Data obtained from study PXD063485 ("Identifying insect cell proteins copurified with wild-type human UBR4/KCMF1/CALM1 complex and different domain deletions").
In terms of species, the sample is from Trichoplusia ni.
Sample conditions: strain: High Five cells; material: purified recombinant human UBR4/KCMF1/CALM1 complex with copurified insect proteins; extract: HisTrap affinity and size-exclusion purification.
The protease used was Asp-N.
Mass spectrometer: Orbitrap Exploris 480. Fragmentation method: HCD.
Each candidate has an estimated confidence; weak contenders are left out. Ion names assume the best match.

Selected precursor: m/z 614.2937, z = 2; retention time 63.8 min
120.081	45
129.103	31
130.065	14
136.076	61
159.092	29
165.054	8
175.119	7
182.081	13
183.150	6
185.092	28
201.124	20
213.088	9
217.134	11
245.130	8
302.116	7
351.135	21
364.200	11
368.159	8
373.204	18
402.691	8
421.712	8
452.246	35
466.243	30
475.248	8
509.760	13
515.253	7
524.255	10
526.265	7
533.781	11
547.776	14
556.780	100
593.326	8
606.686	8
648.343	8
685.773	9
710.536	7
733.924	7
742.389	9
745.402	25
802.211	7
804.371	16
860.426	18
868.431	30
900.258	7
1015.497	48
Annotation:
m/z 182.081: y_1
m/z 368.159: y_2
m/z 868.431: y_6
m/z 1015.497: y_7
m/z 556.780: y_8(2+)
m/z 213.088: b_2
m/z 745.402: b_6
m/z 373.204: b_6(2+)
m/z 860.426: b_7
m/z 547.776: y_8-H2O(2+)
m/z 364.200: b_6-H2O(2+)
m/z 421.712: b_7-H2O(2+)
m/z 185.092: a_2
m/z 217.134: PF-CO internal
m/z 245.130: PF internal
m/z 302.116: DW internal
m/z 120.081: imm(F)
m/z 136.076: imm(Y)
m/z 159.092: imm(W)
Rank 1: DPFTRKDWY
Confidence: 99%
Monoisotopic mass: 1226.5720 Da
Precursor mass error: +0.7 ppm
Bond coverage: 6 of 8
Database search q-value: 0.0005
Taxon: Trichoplusia ni
Observed mass: 1226.573 Da
Order not fixed by the main ion series: T4-K6